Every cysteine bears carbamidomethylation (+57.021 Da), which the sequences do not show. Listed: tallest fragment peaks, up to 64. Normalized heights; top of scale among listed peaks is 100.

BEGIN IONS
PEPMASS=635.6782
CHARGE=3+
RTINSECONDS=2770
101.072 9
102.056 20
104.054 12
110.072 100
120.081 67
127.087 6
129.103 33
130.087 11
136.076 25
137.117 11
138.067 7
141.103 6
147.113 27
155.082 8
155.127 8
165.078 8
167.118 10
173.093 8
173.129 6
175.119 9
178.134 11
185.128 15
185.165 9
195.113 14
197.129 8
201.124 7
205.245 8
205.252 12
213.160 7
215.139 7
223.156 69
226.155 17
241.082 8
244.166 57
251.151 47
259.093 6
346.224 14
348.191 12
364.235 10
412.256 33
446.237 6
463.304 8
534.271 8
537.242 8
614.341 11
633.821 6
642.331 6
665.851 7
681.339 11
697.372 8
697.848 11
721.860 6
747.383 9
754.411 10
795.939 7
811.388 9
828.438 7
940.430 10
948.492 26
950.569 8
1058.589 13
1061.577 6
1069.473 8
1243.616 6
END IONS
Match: HILVM[+15.9949]SFIGHDQVPAPK - confident, 99%
Mods: oxidation on M5 | Formula: C87H137N23O23S | Matched intensity: 66% | Bonds covered: 13 of 16 | Protein: Serine/threonine-protein kinase RIO3 (RIOK3, O14730) | Location: 355-371 | Organism: Homo sapiens | Measured neutral mass: 1904.013 Da
Marked peaks: 101.072 = imm(Q); 104.054 = imm(M); 110.072 = imm(H); 120.081 = imm(F); 129.103 = y1-H2O; 130.087 = y1-NH3; 147.113 = y1; 185.165 = internal-LV-CO; 197.129 = internal-VP; 213.160 = internal-LV; 223.156 = a2; 226.155 = y2-H2O; 244.166 = y2; 251.151 = b2; 346.224 = b3-H2O; 348.191 = internal-SFI; 364.235 = b3; 412.256 = y4; 446.237 = y8++; 463.304 = b4; 614.341 = prec-CH4SO+++; 633.821 = b11++; 697.372 = b6; 697.848 = b12++; 721.860 = y13++; 747.383 = b13++; 754.411 = y7; 948.492 = y9; 1061.577 = y10

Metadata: Species of origin: Homo sapiens. Sample details: strain: HEK293; material: cells; method: SILAC labelling; fraction: 06. Digestion protease: trypsin. Ion dissociation was performed by HCD.